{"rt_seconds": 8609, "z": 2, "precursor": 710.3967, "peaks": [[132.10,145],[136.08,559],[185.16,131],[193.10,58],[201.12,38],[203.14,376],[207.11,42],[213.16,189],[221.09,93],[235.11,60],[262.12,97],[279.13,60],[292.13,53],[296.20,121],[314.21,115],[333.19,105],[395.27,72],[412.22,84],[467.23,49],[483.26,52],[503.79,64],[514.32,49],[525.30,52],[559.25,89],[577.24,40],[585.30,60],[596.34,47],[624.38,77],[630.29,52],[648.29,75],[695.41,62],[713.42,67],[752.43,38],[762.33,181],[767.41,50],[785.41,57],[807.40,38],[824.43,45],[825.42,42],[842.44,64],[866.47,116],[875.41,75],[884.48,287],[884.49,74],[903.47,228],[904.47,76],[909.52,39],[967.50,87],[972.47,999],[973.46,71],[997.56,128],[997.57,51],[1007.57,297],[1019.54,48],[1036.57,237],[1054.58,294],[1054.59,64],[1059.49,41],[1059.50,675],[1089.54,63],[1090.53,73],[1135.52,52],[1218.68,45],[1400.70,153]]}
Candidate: IVTVTGAAGNIGYAL
Reliability: 99%
Molecular formula: C64H106N16O20 | Mass error: +1.3 ppm | Share of listed intensity explained: 35% | Cleavages seen: 9 of 14 | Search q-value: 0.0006 | Cleavage: one end was not made by the enzyme | Order taken from the database: I1-V2, V4-T5, G6-A8, G9-N10
Ions assigned: y1+ (132.10), imm(Y) (136.08), a2+ (185.16), y2+ (203.14), b2+ (213.16), int(GYA) (292.13), b3-H2O+ (296.20), b3+ (314.21), b4-H2O+ (395.27), b5+ (514.32), b7-H2O+ (624.38), b8-H2O+ (695.41), b8+ (713.42), b9-H2O+ (752.43), b10-H2O+ (866.47), b10+ (884.48), b11+ (997.57), b12-H2O+ (1036.57), b12+ (1054.59)

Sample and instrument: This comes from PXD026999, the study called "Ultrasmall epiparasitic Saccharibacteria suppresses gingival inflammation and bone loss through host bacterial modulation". This sample is of Schaalia odontolytica origin. The sample: material: cell wall; medium: brain heart infusion (BHI) broth; time: 24 h growth; extract: mutanolysin-released cell wall proteins. Protein cleavage by trypsin. Data acquired on Orbitrap Fusion.